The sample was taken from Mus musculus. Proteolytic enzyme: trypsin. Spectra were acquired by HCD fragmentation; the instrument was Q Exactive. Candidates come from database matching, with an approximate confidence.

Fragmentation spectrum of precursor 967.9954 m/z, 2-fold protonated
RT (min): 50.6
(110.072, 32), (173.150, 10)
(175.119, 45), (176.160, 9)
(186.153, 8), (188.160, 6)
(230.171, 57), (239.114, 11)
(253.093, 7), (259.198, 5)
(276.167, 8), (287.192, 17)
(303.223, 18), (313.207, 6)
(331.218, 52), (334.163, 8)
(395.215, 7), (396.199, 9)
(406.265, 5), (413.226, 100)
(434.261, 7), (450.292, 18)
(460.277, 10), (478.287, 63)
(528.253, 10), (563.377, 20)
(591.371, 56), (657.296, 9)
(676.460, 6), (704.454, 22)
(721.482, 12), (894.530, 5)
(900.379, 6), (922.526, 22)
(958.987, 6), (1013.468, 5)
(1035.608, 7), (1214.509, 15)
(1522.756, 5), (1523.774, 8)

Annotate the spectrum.
immonium H 110.072; y1 175.119; tag ion 230.171; int HT 239.114; int DH 253.093; y2 276.167; a1 303.223; b1 331.218; y3-H2O 395.215; y3-NH3 396.199; y3 413.226; a2 450.292; b2-H2O 460.277; b2 478.287; y4 528.253; a3 563.377; b3 591.371; y5 657.296; a4 676.460; b4 704.454; a5 894.530; y7 900.379; b5 922.526; precursor-H2O++ 958.987; y8 1013.468; b6 1035.608; y9-NH3 1214.509; b10 1522.756

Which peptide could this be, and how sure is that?
(+229.16)-TFLIW(+31.99)INEEDHTR (confidence 90%)

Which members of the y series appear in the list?
y1, y2, y3, y4, y5, y7 and y8.